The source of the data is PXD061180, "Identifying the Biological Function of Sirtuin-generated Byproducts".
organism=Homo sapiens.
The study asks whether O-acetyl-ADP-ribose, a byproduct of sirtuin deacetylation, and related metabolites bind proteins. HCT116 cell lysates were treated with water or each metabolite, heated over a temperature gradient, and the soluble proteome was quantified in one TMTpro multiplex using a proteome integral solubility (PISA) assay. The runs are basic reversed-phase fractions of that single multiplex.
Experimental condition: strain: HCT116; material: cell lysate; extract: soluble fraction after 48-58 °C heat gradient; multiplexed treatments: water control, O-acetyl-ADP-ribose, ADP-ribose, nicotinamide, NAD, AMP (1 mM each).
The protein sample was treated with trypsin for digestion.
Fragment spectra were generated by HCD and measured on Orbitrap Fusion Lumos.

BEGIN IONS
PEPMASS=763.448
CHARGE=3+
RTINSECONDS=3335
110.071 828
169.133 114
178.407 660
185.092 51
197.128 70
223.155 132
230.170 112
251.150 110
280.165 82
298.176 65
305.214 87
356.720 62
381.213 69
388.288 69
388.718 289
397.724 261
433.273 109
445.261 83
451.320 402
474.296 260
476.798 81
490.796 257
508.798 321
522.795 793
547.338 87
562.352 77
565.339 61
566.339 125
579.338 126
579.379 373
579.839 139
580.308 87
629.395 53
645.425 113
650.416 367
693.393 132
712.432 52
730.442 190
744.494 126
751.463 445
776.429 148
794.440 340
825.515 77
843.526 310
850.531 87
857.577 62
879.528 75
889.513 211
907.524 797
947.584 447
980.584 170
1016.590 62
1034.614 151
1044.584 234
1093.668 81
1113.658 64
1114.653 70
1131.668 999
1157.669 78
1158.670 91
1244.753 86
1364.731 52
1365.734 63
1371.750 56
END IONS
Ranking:
1. (tmtpro)-QM(ox)ITIHLPSPVTAQK(tmtpro) (99%)
Share of listed intensity explained: 77%
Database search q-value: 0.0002
Source protein: Elongation factor 2 (EEF2, P13639)
Residues: 352-366
Taxon: Homo sapiens
Peptide ends: one end was not made by the enzyme
Stretches of unproven order: none
Annotated peaks: 110.071 = imm(H) | 169.133 = int PV-CO | 185.092 = int PS | 197.128 = int PV | 223.155 = int IH-CO | 251.150 = int IH | 280.165 = int LPS-H2O | 298.176 = int LPS | 305.214 = tag ion | 381.213 = int PSPV | 433.273 = b1 | 451.320 = y1 | 474.296 = y6++ | 522.795 = b6++ | 562.352 = y2-NH3 | 566.339 = y8++ | 579.338 = b7++ | 579.379 = y2 | 579.839 = b7++ isotope | 580.308 = b2 | 629.395 = b3-CH4SO | 650.416 = y3 | 693.393 = b3 | 730.442 = b4-CH4SO | 751.463 = y4 | 776.429 = b4-H2O | 794.440 = b4 | 843.526 = b5-CH4SO | 850.531 = y5 | 879.528 = a5 | 889.513 = b5-H2O | 907.524 = b5 | 947.584 = y6 | 980.584 = b6-CH4SO | 1016.590 = a6 | 1034.614 = y7 | 1044.584 = b6 | 1093.668 = b7-CH4SO | 1113.658 = y8-H2O | 1114.653 = y8-NH3 | 1131.668 = y8 | 1157.669 = b7 | 1158.670 = b7 isotope | 1244.753 = y9